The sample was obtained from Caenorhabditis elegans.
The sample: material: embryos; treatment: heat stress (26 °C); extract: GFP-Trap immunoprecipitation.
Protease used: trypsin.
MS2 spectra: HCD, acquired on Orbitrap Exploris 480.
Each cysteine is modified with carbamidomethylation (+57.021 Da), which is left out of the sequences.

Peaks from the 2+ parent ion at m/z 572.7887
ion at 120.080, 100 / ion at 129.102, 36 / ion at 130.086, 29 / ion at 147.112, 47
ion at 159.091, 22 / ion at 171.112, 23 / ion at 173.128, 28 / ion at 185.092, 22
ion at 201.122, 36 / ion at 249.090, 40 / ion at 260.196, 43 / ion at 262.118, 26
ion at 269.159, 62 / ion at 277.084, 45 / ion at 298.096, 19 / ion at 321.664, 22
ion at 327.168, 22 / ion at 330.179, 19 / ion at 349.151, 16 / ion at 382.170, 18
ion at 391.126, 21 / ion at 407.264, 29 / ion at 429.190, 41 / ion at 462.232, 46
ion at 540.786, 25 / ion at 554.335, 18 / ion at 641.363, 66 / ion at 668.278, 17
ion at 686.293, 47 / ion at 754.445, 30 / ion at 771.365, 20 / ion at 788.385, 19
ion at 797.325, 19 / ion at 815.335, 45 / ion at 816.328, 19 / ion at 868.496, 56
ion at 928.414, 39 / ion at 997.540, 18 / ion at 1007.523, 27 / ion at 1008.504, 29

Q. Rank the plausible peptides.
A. M(ox)ENISFFLK, near certain, 99%

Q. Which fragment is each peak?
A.
120.080,immonium F
641.363,y5
269.159,y4-NH3++
868.496,y7
147.112,y1
462.232,int(NISF)
277.084,b2
260.196,y2
249.090,a2
129.102,y1-H2O
201.122,int(IS)
754.445,y6
407.264,y3
130.086,y1-NH3
173.128,int(IS-CO)
540.786,parent-CH4SO++
391.126,b3
554.335,y4
997.540,y8